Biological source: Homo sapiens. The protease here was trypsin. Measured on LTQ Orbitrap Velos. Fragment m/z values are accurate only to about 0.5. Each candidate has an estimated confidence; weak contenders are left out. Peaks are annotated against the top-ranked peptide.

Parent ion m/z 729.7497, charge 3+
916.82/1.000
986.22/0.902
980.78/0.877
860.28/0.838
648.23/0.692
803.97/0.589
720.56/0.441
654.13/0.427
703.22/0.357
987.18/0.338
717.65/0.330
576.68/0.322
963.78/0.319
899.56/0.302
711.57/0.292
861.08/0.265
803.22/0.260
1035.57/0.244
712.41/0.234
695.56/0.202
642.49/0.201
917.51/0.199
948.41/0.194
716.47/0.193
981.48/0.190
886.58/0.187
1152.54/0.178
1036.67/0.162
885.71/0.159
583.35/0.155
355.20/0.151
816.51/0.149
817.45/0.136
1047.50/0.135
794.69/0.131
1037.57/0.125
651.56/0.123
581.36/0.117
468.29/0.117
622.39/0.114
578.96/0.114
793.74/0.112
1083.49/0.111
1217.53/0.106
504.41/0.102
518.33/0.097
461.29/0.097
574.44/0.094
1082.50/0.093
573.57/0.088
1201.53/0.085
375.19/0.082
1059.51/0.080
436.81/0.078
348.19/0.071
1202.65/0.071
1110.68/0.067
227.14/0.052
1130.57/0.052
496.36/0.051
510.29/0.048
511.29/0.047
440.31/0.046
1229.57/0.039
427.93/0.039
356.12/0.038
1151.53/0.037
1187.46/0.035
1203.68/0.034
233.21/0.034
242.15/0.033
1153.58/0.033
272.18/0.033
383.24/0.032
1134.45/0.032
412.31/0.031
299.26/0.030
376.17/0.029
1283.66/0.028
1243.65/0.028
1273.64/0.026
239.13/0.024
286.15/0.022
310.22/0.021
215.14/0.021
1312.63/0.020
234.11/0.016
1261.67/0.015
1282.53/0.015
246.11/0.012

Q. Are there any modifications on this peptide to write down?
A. Yes, this peptide carries a heavy SILAC label on R7 and a SILAC label on K18.

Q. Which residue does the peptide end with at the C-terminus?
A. K, lysine.

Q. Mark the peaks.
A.
ion	m/z
y3	383.24
y4	496.36
y5	583.35
y10	1152.54
y10²⁺	576.68
y13²⁺	803.97
y14²⁺	860.28
y15²⁺	916.82
y16²⁺	980.78
b2	227.14
b3	355.20
b4	468.29
b5	581.36
b7²⁺	436.81
b8	1035.57
b8²⁺	518.33
b10	1261.67
b13²⁺	803.22
b10-H2O	1243.65
b10-H2O²⁺	622.39
a4	440.31
b3 iso1	356.12
b8 iso1	1036.67
y10 iso1	1153.58

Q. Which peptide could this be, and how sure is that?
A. LLQIIER(+6)YPEETLSLMTK(+4)
Assignment confidence: confident

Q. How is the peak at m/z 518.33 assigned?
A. Assignment for m/z 518.33: b8²⁺, i.e. the first 8 residues (LLQIIERY), charge 2+.

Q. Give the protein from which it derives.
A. DNA-dependent protein kinase catalytic subunit (PRKDC, P78527), residues 3468 to 3485.

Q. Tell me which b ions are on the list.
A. b2, b3, b4, b5, b7, b8, b10 and b13.